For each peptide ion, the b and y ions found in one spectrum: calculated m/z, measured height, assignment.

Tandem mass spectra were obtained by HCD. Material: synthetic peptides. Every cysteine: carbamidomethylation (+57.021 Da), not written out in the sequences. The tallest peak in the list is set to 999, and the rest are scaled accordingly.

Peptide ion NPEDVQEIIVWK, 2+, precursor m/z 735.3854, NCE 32
[147.113, 293] = y1
[212.103, 308] = b2
[333.192, 999] = y2
[341.146, 218] = b3
[432.261, 594] = y3
[456.173, 312] = b4
[545.345, 389] = y4
[555.241, 122] = b5
[658.429, 218] = y5
[678.364, 570] = y11++
[683.299, 53] = b6
[787.471, 370] = y6
[812.342, 182] = b7
[915.530, 542] = y7
[925.426, 156] = b8
[1014.598, 304] = y8
[1038.510, 74] = b9
[1129.625, 486] = y9
[1137.579, 15] = b10
[1258.668, 222] = y10

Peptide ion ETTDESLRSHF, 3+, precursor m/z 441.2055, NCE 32
[166.086, 981] = y1
[231.098, 30] = b2
[303.145, 260] = y2
[330.185, 54] = y5++
[373.701, 320] = y6++
[438.222, 456] = y7++
[495.736, 999] = y8++
[546.259, 742] = y9++
[578.765, 38] = b10++
[596.783, 52] = y10++
[659.362, 197] = y5
[746.394, 566] = y6
[875.437, 292] = y7
[990.464, 202] = y8

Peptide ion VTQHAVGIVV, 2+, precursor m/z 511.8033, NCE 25
[118.086, 215] = y1
[201.123, 15] = b2
[217.155, 484] = y2
[318.677, 3] = b6++
[347.188, 20] = b7++
[387.260, 8] = y4
[403.730, 243] = b8++
[453.264, 91] = b9++
[462.269, 2] = y9++
[466.241, 19] = b4
[486.329, 2] = y5
[537.278, 70] = b5
[636.346, 124] = b6
[693.368, 213] = b7
[806.452, 999] = b8
[822.483, 12] = y8
[905.520, 261] = b9
[923.531, 10] = y9

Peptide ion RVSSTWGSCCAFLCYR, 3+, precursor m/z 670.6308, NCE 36
[175.119, 941] = y1
[338.182, 148] = y2
[431.214, 220] = b8++
[498.213, 553] = y3
[531.289, 388] = b5
[611.297, 796] = y4
[717.368, 441] = b6
[758.365, 999] = y5
[774.389, 485] = b7
[829.403, 792] = y6
[861.421, 175] = b8
[989.433, 670] = y7
[1021.452, 137] = b9

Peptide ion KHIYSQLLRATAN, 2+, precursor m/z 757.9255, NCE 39
[133.061, 206] = y1
[266.161, 543] = b2
[379.245, 255] = b3
[532.284, 70] = y5
[542.309, 62] = b4
[645.368, 91] = y6
[758.452, 190] = y7
[886.510, 107] = y8
[973.543, 449] = y9
[1136.606, 999] = y10
[1249.690, 600] = y11

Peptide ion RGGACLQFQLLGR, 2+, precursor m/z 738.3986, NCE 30
[175.119, 914] = y1
[232.140, 202] = y2
[271.151, 89] = b3
[342.188, 56] = b4
[345.224, 122] = y3
[372.185, 107] = b7++
[445.719, 327] = b8++
[458.309, 189] = y4
[502.219, 124] = b5
[509.748, 474] = b9++
[566.290, 736] = b10++
[603.327, 80] = y10++
[615.303, 329] = b6
[733.436, 260] = y6
[743.362, 849] = b7
[861.494, 224] = y7
[890.430, 347] = b8
[1018.489, 781] = b9
[1131.573, 707] = b10
[1134.609, 69] = y9
[1244.657, 367] = b11
[1262.667, 116] = y11
[1301.678, 532] = b12
[1319.689, 999] = y12

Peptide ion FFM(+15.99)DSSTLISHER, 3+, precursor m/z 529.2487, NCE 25
[175.119, 15] = y1
[264.630, 43] = y4++
[295.144, 128] = b2
[304.162, 15] = y2
[321.172, 63] = y5++
[377.714, 10] = y6++
[441.220, 95] = y3
[442.180, 42] = b3
[471.754, 38] = y8++
[515.270, 82] = y9++
[528.253, 349] = y4
[572.783, 239] = y10++
[641.337, 189] = y5
[644.238, 13] = b5
[646.301, 999] = y11++
[719.835, 358] = y12++
[754.421, 57] = y6
[832.318, 17] = b7
[855.468, 22] = y7
[942.500, 22] = y8
[945.402, 41] = b8
[1029.532, 14] = y9

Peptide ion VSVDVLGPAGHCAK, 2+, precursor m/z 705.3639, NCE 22
[147.113, 36] = y1
[187.108, 40] = b2
[218.150, 39] = y2
[378.181, 45] = y3
[401.203, 249] = b4
[455.732, 8] = y9++
[500.271, 193] = b5
[505.266, 50] = y10++
[515.240, 14] = y4
[562.779, 99] = y11++
[572.261, 56] = y5
[612.314, 216] = y12++
[613.356, 195] = b6
[655.830, 145] = y13++
[670.377, 107] = b7
[740.351, 475] = y7
[797.372, 999] = y8
[838.467, 28] = b9
[895.488, 15] = b10
[910.456, 532] = y9
[1009.525, 100] = y10
[1032.547, 45] = b11
[1124.552, 111] = y11
[1192.578, 13] = b12
[1223.620, 15] = y12
[1263.615, 37] = b13

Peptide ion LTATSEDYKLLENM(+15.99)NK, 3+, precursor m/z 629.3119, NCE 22
[147.113, 22] = y1
[215.139, 395] = b2
[286.176, 13] = b3
[387.224, 25] = b4
[522.234, 32] = y4
[561.787, 11] = b10++
[584.805, 101] = y9++
[603.298, 34] = b6
[642.319, 25] = y10++
[651.277, 41] = y5
[706.840, 44] = y11++
[750.356, 194] = y12++
[764.361, 33] = y6
[800.880, 264] = y13++
[836.398, 999] = y14++
[886.922, 384] = y15++

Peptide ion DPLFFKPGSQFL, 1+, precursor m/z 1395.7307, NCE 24
[326.171, 65] = b3
[473.239, 157] = b4
[620.308, 269] = b5
[648.335, 252] = y6
[748.403, 256] = b6
[776.430, 165] = y7
[845.456, 22] = b7
[902.477, 19] = b8
[923.499, 68] = y8
[989.509, 36] = b9
[1070.567, 69] = y9
[1117.568, 97] = b10
[1183.651, 69] = y10
[1264.636, 99] = b11
[1280.704, 999] = y11